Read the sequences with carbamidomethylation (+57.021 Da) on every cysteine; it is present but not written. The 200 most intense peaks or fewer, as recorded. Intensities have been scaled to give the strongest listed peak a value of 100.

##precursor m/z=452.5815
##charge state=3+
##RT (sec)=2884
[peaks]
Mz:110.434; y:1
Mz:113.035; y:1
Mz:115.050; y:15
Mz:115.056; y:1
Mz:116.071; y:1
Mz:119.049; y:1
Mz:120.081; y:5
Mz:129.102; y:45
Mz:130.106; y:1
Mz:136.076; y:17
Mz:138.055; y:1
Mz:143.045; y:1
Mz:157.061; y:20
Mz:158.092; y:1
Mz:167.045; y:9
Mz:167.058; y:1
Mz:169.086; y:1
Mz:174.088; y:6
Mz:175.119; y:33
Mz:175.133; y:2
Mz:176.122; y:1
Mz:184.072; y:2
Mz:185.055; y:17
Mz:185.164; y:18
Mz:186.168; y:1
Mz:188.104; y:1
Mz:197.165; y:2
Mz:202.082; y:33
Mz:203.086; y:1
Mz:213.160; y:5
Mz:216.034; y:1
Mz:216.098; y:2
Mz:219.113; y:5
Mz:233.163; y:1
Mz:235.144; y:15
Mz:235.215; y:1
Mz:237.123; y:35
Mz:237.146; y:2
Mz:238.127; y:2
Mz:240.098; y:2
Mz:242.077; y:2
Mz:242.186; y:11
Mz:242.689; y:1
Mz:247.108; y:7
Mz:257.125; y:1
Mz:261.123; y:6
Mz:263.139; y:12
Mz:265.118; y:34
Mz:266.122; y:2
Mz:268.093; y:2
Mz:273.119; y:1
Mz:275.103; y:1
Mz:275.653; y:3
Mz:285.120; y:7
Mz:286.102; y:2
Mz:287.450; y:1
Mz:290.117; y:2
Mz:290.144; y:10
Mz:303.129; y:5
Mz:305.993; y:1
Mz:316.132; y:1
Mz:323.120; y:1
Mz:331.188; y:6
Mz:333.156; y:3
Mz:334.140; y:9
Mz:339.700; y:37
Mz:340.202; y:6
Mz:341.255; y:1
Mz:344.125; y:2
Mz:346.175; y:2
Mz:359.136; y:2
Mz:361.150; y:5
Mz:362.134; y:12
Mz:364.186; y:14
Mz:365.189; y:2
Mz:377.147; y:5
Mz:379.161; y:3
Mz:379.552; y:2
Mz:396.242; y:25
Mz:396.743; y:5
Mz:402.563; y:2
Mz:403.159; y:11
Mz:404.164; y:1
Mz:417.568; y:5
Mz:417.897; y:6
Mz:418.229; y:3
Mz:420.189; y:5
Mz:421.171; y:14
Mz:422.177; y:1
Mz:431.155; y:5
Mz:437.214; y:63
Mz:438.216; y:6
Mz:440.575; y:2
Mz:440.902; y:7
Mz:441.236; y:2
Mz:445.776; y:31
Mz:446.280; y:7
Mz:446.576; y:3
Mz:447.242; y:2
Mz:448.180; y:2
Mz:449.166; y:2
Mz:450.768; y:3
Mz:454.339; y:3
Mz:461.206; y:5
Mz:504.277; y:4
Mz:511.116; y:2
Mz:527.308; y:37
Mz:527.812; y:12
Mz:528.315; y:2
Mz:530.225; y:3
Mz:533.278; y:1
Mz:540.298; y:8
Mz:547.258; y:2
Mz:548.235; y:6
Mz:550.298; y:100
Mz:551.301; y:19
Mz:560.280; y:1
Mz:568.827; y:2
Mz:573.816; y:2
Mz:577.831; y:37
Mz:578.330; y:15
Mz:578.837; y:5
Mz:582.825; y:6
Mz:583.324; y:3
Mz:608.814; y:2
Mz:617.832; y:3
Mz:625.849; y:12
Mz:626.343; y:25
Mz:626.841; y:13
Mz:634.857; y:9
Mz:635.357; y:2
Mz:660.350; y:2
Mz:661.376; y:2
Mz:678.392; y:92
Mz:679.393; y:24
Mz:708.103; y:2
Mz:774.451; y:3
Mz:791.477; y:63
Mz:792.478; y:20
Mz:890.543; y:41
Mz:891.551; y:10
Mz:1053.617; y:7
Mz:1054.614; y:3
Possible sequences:
- SNTYVIKLFDR, very strong, 99%
Chemical formula: C62H98N16O18; Theoretical neutral mass: 1354.7245 Da; Error: -1.3 ppm; Bond coverage: 10 of 10; Protein match: Protein lin-37 homolog (LIN37, Q96GY3); Residues: 92-102; Protein's organism: Homo sapiens; Neutral mass: 1354.723 Da
Explained peaks: 120.08 (Imm-F), 136.08 (Imm-Y), 158.09 (y1-NH3), 174.09 (a2), 175.12 (y1), 176.12 (y1 iso1), 184.07 (b2-H2O), 185.06 (b2-NH3), 185.16 (internal VI-CO), 186.17 (internal VI-CO iso1), 188.10 (internal NT-CO), 202.08 (b2), 203.09 (b2 iso1), 213.16 (internal VI), 216.10 (internal NT), 219.11 (y3 2+), 235.14 (internal YV-CO), 237.12 (internal TY-CO), 238.13 (internal TY-CO iso1), 242.19 (internal IK), 247.11 (internal TY-H2O), 263.14 (internal YV), 265.12 (internal TY), 266.12 (internal TY iso1), 273.12 (y2-NH3), 275.65 (y4 2+), 285.12 (b3-H2O), 286.10 (b3-NH3), 290.14 (y2), 303.13 (b3), 331.19 (y5-NH3 2+), 339.70 (y5 2+), 340.20 (y5 2+ iso1), 341.26 (internal VIK), 346.18 (internal TYV-H2O), 361.15 (internal NTY-H2O), 364.19 (internal TYV), 365.19 (internal TYV iso1), 379.16 (internal NTY), 396.24 (y6 2+), 396.74 (y6 2+ iso1), 420.19 (y3-NH3), 437.21 (y3), 438.22 (y3 iso1), 445.78 (y7 2+), 446.28 (y7 2+ iso1), 446.58 (prec-H2O 3+), 448.18 (b4-H2O), 449.17 (b4-NH3), 454.34 (internal VIKL), 527.31 (y8 2+), 527.81 (y8 2+ iso1), 528.32 (y8 2+ iso2), 548.24 (b5-NH3), 550.30 (y4), 551.30 (y4 iso1), 568.83 (y9-H2O 2+), 577.83 (y9 2+), 578.33 (y9 2+ iso1), 578.84 (y9 2+ iso2), 625.85 (y10-H2O 2+), 626.34 (y10-NH3 2+), 626.84 (y10-NH3 2+ iso1), 634.86 (y10 2+), 635.36 (y10 2+ iso1), 678.39 (y5), 679.39 (y5 iso1), 774.45 (y6-NH3), 791.48 (y6), 792.48 (y6 iso1), 890.54 (y7), 891.55 (y7 iso1), 1053.62 (y8), 1054.61 (y8 iso1)

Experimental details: The sample derives from Homo sapiens. The proteins were cleaved with trypsin. Fragmentation mode: HCD.